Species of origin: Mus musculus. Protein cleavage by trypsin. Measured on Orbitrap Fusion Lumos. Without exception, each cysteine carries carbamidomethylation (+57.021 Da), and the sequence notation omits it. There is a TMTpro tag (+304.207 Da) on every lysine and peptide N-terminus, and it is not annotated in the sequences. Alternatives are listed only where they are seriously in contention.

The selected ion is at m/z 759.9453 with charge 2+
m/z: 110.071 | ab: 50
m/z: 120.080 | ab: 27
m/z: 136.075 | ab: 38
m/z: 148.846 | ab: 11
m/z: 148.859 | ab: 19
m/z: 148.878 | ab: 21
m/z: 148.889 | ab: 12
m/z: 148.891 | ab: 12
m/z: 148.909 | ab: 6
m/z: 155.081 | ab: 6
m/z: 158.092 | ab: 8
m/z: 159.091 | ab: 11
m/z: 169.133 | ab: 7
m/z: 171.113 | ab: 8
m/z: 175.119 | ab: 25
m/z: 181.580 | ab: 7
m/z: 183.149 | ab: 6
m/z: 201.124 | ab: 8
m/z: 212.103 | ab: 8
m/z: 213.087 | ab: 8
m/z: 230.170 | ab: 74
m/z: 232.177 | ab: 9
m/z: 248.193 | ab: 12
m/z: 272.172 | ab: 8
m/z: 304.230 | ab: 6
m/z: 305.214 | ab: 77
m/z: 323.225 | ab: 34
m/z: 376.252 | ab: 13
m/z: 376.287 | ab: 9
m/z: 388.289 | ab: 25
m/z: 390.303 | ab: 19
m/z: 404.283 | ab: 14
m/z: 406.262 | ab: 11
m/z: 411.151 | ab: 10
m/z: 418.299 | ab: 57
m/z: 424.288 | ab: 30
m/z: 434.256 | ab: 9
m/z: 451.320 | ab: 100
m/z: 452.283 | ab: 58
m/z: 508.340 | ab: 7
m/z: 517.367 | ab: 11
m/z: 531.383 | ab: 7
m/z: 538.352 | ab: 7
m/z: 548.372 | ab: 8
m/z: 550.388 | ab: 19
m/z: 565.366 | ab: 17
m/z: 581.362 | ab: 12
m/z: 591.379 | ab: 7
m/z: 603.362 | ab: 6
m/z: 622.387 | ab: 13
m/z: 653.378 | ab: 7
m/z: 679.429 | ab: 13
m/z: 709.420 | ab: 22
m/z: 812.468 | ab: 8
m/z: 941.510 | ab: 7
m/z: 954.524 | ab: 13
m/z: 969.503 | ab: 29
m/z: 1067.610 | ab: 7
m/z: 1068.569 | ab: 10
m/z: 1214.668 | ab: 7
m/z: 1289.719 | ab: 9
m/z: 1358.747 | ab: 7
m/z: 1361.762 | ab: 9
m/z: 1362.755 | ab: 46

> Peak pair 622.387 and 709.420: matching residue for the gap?
The observed gap, 87.033, agrees with the residue mass of serine (S), 87.032.

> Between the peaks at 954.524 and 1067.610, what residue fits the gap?
Observed 113.086, residue mass 113.084, matched to leucine or isoleucine (L/I).

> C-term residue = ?
That is lysine (K).

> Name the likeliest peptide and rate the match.
FLGSMEVK, probability 0.99

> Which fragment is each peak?
y1 = 451.320, y2 = 550.388, y3 = 679.429, y6 = 954.524, y7 = 1067.610, b1 = 452.283, b2 = 565.366, b3 = 622.387, b4 = 709.420, b6 = 969.503, b7 = 1068.569, a1 = 424.288, a6 = 941.510, imm(F) = 120.080, cleaved tag = 305.214

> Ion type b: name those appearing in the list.
b1, b2, b3, b4, b6 and b7.

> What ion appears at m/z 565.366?
The identity of the m/z 565.366 peak is b2: the first 2 residues (FL), charge 1+.

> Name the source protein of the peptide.
DCC-interacting protein 13-alpha (Appl1, Q8K3H0), residues 505 to 512.

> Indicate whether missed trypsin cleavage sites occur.
There are none.